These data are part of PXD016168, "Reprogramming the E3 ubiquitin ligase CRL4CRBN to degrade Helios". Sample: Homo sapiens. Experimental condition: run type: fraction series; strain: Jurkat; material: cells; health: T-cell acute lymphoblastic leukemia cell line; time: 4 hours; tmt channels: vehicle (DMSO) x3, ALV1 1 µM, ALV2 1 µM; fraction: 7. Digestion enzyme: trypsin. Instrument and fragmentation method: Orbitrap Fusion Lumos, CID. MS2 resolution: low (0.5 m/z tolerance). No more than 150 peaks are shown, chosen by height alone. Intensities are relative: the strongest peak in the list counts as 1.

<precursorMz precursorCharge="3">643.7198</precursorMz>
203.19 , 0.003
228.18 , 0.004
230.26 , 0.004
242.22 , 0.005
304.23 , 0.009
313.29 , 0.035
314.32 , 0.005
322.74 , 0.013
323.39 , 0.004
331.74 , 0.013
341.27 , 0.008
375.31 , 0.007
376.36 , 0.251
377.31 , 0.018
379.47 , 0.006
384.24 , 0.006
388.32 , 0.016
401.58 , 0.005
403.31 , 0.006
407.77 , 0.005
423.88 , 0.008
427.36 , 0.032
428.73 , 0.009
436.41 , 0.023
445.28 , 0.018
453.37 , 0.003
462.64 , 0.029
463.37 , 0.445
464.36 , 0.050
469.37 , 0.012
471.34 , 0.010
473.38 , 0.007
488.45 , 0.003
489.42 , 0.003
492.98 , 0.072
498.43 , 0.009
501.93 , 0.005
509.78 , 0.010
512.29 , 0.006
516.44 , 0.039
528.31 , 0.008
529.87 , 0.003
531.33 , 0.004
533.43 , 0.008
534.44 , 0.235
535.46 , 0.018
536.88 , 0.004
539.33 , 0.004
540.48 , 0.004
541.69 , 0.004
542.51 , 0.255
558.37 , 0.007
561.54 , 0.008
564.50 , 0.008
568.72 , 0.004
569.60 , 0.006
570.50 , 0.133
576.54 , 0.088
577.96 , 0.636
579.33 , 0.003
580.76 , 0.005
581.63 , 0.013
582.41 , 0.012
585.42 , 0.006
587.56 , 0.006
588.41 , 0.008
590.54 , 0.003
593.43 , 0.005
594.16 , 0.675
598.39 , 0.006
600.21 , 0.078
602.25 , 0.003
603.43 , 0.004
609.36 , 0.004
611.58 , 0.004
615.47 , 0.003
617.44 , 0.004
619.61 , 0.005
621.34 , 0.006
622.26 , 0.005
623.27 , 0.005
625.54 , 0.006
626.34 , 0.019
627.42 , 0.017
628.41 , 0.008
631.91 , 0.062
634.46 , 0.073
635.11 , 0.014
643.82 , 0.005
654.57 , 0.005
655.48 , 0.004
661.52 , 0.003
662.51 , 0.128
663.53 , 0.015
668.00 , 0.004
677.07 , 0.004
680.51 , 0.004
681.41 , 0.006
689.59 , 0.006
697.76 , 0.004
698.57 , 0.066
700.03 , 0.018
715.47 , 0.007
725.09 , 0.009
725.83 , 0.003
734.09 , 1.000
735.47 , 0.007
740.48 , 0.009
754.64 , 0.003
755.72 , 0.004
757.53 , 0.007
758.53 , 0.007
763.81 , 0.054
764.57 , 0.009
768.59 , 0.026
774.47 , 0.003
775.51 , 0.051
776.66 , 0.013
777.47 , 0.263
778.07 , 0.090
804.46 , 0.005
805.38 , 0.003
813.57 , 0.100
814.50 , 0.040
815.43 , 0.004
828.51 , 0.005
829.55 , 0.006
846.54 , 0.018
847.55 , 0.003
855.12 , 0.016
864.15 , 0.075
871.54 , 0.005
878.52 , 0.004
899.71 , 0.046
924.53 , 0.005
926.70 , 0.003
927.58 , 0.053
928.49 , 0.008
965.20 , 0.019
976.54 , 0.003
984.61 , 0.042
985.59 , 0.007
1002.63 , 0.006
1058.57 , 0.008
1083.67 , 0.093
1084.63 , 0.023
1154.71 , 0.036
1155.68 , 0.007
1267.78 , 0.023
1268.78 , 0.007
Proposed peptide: (tmt)-LEDQVIGVALQASK(tmt)
Certainty: high
Close rivals: n/a
PTMs: a TMT 6/10/11-plex tag on the N-terminus and a TMT 6/10/11-plex tag on K14
Error: +1.4 ppm
Intensity explained: 62%
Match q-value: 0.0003
Source protein: Glutamine and serine-rich protein 1 (QSER1, Q2KHR3)
Organism: Homo sapiens
Neutral mass: 1928.138 Da
Peak identities: y1 at 376.36; y1 13C at 377.31; y2 at 463.37; y2 13C at 464.36; y3-18 at 516.44; y3 at 534.44; y3 13C at 535.46; b8^2 at 542.51; b9^2 at 577.96; b10^2 at 634.46; y4 at 662.51; y4 13C at 663.53; b11^2 at 698.57; b12^2 at 734.09; b13-18^2 at 768.59; y5 at 775.51; y5 13C at 776.66; b13^2 at 777.47; b6 at 927.58; b6 13C at 928.49; b7 at 984.61; b7 13C at 985.59; b8 at 1083.67; b8 13C at 1084.63; b9 at 1154.71; b9 13C at 1155.68; b10 at 1267.78; b10 13C at 1268.78